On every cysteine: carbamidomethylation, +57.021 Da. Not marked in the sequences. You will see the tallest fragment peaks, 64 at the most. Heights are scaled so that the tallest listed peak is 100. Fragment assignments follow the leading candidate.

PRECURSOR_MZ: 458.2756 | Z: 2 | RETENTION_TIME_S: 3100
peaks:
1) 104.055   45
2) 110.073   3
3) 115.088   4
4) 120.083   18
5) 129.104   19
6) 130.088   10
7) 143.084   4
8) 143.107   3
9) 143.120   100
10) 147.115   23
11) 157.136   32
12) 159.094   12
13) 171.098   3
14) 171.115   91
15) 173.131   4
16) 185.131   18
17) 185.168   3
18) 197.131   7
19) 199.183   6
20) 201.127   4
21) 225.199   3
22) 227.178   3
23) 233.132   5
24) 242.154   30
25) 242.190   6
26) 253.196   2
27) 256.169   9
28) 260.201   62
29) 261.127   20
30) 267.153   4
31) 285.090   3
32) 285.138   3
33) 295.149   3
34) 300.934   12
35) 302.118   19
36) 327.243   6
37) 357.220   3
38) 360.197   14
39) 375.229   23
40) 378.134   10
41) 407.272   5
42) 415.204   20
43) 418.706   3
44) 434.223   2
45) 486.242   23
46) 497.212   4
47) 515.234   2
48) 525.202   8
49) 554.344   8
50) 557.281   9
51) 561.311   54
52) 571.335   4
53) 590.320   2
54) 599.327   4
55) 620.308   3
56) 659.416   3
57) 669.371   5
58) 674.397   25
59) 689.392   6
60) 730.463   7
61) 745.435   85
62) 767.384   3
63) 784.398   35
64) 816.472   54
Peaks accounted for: 147.115: y1 +K | 260.201: y2 +L | 375.229: y3 +D | 561.311: y4 +W | 674.397: y5 +I | 745.435: y6 +A | 816.472: y7 +A | 171.115: b2 +VA | 242.154: b3 +A | 129.104: y1-H2O | 130.088: y1-NH3 | 242.190: y2-H2O | 357.220: y3-H2O | 143.120: a2 | 115.088: int(AA-CO) | 143.084: int(AA) | 157.136: int(AI-CO) | 185.131: int(AI) | 256.169: int(AAI) | 302.118: int(WD) | 415.204: int(IWD) | 486.242: int(AIWD) | 159.094: imm(W)
Best candidate: VAAIWDLK (prob. 99%)
Elemental formula: C44H70N10O11
Calculated monoisotopic mass: 914.5226 Da
Backbone bonds with an ion: 7 of 7
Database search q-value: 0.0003
Protein match: Phage major capsid protein (CNY62_02465, A0A291BVU1)
Protein's organism: Brochothrix thermosphacta
Measured neutral mass: 914.537 Da
Residues whose order the peaks leave open: none

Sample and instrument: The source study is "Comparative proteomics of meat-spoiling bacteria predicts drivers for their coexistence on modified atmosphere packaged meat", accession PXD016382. The sample: material: bacterial cells; medium: meat simulation medium; time: exponential growth phase. The proteins had been digested by trypsin. Data were collected with HCD fragmentation on Q Exactive HF-X.